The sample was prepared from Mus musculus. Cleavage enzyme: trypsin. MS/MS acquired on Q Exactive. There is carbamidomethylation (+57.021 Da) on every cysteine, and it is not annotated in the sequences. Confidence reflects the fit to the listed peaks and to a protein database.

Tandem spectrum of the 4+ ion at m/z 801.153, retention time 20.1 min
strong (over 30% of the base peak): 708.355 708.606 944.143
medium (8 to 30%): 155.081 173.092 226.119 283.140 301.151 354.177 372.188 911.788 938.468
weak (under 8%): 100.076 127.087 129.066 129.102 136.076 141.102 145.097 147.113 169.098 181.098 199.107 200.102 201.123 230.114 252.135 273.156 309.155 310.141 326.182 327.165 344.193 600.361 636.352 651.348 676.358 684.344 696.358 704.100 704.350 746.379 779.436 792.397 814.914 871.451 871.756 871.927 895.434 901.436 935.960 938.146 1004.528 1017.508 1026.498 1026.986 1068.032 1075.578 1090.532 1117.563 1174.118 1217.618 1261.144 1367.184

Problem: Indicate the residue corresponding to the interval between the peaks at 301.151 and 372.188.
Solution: The gap is 71.037, which matches alanine (A), residue mass 71.037.

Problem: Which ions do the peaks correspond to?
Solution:
147.113 y1 +K
145.097 y3 2+ +AA
651.348 y6 +FSQ
326.182 y6 2+
779.436 y7 +K
746.379 y13 2+
814.914 y14 2+ +H
871.451 y15 2+ +L
935.960 y16 2+ +E
1017.508 y17 2+ +Y
1068.032 y18 2+ +T
1117.563 y19 2+ +V
1174.118 y20 2+ +L
1217.618 y21 2+ +S
1261.144 y22 2+ +S
1367.184 y24 2+ +PD
911.788 y24 3+
944.143 y25 3+ +P
173.092 b2 +AT
301.151 b4 +AG
372.188 b5 +A
684.344 b20 3+
1090.532 b21 2+ +E
129.102 y1-H2O
201.123 y2-NH3
1004.528 y9-H2O
155.081 b2-H2O
226.119 b3-H2O
283.140 b4-H2O
354.177 b5-H2O
273.156 a4
344.193 a5
129.066 int. AG
141.102 int. AP-CO
169.098 int. AP
200.102 int. QA
230.114 int. TAG
310.141 int. PPD
136.076 Y immonium

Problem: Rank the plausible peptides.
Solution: ATAGAPPDSSLVTYELHSRPEQDKFSQAAK [0.99]

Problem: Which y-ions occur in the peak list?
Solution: y1, y3, y6, y7, y13, y14, y15, y16, y17, y18, y19, y20, y21, y22, y24 and y25.